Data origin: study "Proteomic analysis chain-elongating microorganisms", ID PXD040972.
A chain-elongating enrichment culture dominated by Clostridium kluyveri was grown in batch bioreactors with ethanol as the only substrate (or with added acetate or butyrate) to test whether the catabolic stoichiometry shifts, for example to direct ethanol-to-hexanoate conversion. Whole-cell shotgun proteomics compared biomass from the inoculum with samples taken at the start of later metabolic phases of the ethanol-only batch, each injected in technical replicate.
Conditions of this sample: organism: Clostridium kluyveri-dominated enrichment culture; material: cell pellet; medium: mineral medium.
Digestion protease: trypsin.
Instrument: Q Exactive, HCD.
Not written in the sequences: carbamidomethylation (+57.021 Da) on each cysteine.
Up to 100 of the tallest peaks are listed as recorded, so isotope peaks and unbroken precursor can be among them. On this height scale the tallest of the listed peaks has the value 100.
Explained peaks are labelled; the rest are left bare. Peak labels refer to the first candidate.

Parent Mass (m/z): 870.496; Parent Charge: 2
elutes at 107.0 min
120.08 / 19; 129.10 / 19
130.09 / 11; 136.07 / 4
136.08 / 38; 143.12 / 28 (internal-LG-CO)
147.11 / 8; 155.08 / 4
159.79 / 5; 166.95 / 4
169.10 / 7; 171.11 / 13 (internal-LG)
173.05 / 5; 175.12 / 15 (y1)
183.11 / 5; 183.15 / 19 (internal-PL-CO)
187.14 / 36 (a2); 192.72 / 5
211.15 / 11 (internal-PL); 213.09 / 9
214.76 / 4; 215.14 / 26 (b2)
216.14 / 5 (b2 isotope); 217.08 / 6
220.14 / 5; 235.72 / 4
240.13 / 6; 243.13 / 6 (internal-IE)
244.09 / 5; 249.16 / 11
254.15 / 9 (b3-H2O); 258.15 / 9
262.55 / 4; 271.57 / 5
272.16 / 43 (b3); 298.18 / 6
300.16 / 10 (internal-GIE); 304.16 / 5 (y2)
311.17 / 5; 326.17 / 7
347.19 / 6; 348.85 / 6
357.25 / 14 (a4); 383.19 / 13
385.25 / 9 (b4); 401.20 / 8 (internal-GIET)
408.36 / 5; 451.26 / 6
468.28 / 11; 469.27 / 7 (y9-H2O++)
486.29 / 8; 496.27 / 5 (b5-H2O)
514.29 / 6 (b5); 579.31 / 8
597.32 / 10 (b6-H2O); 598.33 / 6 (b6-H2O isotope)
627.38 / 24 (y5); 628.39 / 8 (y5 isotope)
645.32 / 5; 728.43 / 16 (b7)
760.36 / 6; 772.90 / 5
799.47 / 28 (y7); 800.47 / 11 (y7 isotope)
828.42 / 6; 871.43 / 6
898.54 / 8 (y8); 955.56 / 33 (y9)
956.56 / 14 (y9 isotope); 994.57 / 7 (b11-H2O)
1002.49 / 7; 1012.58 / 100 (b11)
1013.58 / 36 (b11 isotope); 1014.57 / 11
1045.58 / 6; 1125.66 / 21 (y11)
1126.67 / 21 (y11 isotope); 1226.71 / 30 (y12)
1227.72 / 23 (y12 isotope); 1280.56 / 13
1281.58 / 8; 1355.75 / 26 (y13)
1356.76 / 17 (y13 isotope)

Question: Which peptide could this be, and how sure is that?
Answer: TLGIETLGGVATPLIER [0.99]

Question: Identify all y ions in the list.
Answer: y1, y2, y5, y7, y8, y9, y11, y12 and y13.